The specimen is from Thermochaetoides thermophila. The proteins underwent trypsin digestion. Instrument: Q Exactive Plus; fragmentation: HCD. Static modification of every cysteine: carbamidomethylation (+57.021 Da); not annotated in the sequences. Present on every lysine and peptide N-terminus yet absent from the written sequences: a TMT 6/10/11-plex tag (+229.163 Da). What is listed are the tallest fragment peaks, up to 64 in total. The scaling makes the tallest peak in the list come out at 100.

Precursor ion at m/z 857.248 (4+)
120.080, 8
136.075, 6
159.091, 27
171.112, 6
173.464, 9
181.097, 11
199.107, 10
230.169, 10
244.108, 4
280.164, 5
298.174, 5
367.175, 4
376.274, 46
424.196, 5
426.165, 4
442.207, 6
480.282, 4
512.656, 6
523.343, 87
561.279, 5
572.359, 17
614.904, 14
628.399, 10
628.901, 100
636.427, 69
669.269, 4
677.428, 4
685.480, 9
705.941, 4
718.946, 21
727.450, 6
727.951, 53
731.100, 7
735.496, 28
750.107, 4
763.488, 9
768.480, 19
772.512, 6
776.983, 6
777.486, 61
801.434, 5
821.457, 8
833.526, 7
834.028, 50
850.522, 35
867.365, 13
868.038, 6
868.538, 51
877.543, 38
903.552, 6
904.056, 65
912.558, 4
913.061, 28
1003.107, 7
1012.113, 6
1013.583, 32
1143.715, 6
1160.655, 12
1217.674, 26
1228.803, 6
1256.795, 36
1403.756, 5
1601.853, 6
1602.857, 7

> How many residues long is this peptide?
Number of residues: 25.

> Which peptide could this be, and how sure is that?
VLKGETGIPTVLSAPTWGFYDVLFK (very strong)

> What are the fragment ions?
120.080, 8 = F immonium
136.075, 6 = Y immonium
159.091, 27 = W immonium
171.112, 6 = internal GI
173.464, 9 = ?
181.097, 11 = internal PT-H2O
199.107, 10 = internal PT
230.169, 10 = cleaved tag
244.108, 4 = internal WG
280.164, 5 = internal PTV-H2O
298.174, 5 = internal PTV
367.175, 4 = ?
376.274, 46 = y1
424.196, 5 = ?
426.165, 4 = internal FYD
442.207, 6 = internal PTWG
480.282, 4 = ?
512.656, 6 = ?
523.343, 87 = y2
561.279, 5 = ?
572.359, 17 = b7^2+
614.904, 14 = ?
628.399, 10 = ?
628.901, 100 = b8^2+
636.427, 69 = y3
669.269, 4 = ?
677.428, 4 = b9^2+
685.480, 9 = ?
705.941, 4 = ?
718.946, 21 = b10-H2O^2+
727.450, 6 = ?
727.951, 53 = b10^2+
731.100, 7 = ?
735.496, 28 = y4
750.107, 4 = ?
763.488, 9 = ?
768.480, 19 = b11-H2O^2+
772.512, 6 = ?
776.983, 6 = ?
777.486, 61 = b11^2+
801.434, 5 = y11^2+
821.457, 8 = ?
833.526, 7 = ?
834.028, 50 = b12^2+
850.522, 35 = y5
867.365, 13 = ?
868.038, 6 = ?
868.538, 51 = b13-H2O^2+
877.543, 38 = b13^2+
903.552, 6 = ?
904.056, 65 = b14-H2O^2+
912.558, 4 = ?
913.061, 28 = b14^2+
1003.107, 7 = b16-H2O^2+
1012.113, 6 = b16^2+
1013.583, 32 = y6
1143.715, 6 = b7
1160.655, 12 = y7
1217.674, 26 = y8
1228.803, 6 = a8
1256.795, 36 = b8
1403.756, 5 = y9
1601.853, 6 = y11
1602.857, 7 = y11 isotope

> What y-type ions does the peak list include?
y1, y2, y3, y4, y5, y6, y7, y8, y9 and y11.

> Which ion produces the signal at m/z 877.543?
m/z 877.543 is b13^2+: the first 13 residues (VLKGETGIPTVLS), charge 2+.